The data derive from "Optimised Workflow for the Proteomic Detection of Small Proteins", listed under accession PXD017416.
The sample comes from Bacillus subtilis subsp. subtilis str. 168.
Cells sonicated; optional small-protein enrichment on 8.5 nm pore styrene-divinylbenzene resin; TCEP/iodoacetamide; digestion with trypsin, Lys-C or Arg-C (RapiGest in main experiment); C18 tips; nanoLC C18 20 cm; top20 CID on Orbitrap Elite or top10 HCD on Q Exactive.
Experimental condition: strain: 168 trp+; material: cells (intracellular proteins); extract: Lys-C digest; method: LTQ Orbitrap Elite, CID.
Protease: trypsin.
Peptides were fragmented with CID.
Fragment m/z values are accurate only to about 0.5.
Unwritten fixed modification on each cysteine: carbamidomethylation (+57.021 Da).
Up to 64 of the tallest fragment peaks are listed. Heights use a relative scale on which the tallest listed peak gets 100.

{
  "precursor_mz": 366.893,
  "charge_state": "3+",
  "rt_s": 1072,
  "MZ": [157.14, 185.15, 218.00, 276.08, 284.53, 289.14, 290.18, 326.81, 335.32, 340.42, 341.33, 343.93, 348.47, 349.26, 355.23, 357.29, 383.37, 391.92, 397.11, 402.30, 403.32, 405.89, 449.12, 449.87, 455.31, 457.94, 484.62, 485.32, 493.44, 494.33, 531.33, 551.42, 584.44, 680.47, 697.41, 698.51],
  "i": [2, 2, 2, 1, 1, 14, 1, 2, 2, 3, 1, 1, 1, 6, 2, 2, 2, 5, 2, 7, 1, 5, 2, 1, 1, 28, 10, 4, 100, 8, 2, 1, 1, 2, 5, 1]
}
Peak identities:
m/z 289.14: y3
m/z 402.30: y4
m/z 531.33: y5
m/z 457.94: y8^2
m/z 493.44: y9^2
m/z 697.41: b6
m/z 349.26: b6^2
m/z 405.89: b7^2
m/z 157.14: a2
m/z 484.62: y9-H2O^2 or y9-NH3^2
m/z 403.32: y4 13C
m/z 698.51: b6 13C
Best match: IARINELAAK [99%]
Mods: none | Molecular formula: C48H87N15O14 | Calculated monoisotopic mass: 1097.6557 Da | Intensity explained: 78% | Backbone bonds with an ion: 5 of 9 | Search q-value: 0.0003 | Protein: UPF0291 protein YnzC (ynzC, O31818) | Protein positions: 7-16 | Organism: Bacillus subtilis | Observed mass: 1097.657 Da | Residues the ladder does not order: R3-N5, A8-K10